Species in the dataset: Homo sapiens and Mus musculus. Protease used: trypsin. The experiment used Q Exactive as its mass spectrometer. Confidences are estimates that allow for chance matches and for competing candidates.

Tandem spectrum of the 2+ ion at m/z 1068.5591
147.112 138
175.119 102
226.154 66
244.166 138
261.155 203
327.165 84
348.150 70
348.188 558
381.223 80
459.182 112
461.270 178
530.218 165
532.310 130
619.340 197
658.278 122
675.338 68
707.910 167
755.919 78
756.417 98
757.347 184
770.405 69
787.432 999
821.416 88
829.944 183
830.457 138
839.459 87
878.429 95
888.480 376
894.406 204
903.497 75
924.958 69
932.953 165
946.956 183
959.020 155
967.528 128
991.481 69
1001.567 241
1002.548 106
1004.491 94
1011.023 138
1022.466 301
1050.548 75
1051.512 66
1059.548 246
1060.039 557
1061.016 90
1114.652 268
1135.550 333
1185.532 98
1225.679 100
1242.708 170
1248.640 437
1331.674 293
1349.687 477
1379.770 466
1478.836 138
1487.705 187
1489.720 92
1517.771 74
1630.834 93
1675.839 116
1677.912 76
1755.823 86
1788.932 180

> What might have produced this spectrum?
1) SDQQAQVHQLLTPASAISNK (0.99)

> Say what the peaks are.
{"147.112": "y1", "261.155": "y2", "348.188": "y3", "461.270": "y4", "532.310": "y5", "619.340": "y6", "787.432": "y8", "888.480": "y9", "1001.567": "y10", "1114.652": "y11", "1242.708": "y12", "1379.770": "y13", "1478.836": "y14", "1677.912": "y16", "839.459": "y16(2+)", "903.497": "y17(2+)", "967.528": "y18(2+)", "459.182": "b4", "530.218": "b5", "658.278": "b6", "757.347": "b7", "894.406": "b8", "1022.466": "b9", "1135.550": "b10", "1248.640": "b11", "1349.687": "b12", "675.338": "b12(2+)", "1517.771": "b14", "1675.839": "b16", "1788.932": "b17", "770.405": "y8-17", "1225.679": "y12-17", "830.457": "y16-18(2+)", "959.020": "y18-17(2+)", "1331.674": "b12-18", "1059.548": "parent-18(2+)", "1060.039": "parent-17(2+)", "327.165": "PASA internal"}

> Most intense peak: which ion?
At m/z 787.432: y8, corresponding to the last 8 residues (PASAISNK), charge 1+.

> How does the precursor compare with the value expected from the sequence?
From the calculated m/z, 1068.5558, an error of +3.1 ppm follows.